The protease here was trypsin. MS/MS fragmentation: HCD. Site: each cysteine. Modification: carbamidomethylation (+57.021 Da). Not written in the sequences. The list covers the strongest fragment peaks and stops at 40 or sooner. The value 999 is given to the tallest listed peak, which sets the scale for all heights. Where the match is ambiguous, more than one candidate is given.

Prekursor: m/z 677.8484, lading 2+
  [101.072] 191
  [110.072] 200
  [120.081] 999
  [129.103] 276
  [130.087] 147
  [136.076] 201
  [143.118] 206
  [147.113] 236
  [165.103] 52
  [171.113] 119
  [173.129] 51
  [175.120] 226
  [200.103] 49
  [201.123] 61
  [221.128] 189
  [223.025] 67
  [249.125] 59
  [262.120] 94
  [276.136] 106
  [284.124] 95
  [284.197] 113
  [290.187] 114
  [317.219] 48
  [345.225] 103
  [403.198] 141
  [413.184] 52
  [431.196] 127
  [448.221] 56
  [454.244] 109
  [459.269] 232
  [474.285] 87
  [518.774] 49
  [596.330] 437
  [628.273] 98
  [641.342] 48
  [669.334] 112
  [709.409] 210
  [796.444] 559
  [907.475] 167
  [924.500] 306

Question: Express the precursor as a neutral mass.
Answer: From (m/z − 1.00728) × 2 we get 1353.682 Da.

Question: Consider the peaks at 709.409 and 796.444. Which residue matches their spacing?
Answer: Gap: 87.035 | Match: serine (S) | Residue mass: 87.032

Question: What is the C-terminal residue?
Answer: That is arginine (R).

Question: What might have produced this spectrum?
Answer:
#1 (-17.03)-QATFQSLHNGLR - very high, 99%

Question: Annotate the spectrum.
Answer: 175.12 is y1, 345.23 is y3, 459.27 is y4, 596.33 is y5, 709.41 is y6, 796.44 is y7, 924.50 is y8, 284.12 is b3, 431.20 is b4, 907.48 is y8-17, 454.24 is y8-17^2+, 413.18 is b4-18, 628.27 is b6-18, 403.20 is a4, 669.33 is parent-17^2+, 143.12 is internal GL-28, 171.11 is internal GL, 173.13 is internal SL-28, 201.12 is internal SL, 221.13 is internal TF-28, 249.13 is internal TF, 276.14 is internal FQ, 448.22 is internal ATFQ, 101.07 is immonium Q, 110.07 is immonium H, 120.08 is immonium F

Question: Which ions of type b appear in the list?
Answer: b3 and b4.

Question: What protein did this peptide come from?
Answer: Death domain-containing protein CRADD (CRADD, P78560), residues 174 to 185.

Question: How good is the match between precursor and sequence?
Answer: The calculated m/z is 677.8468, so the error is +2.4 ppm.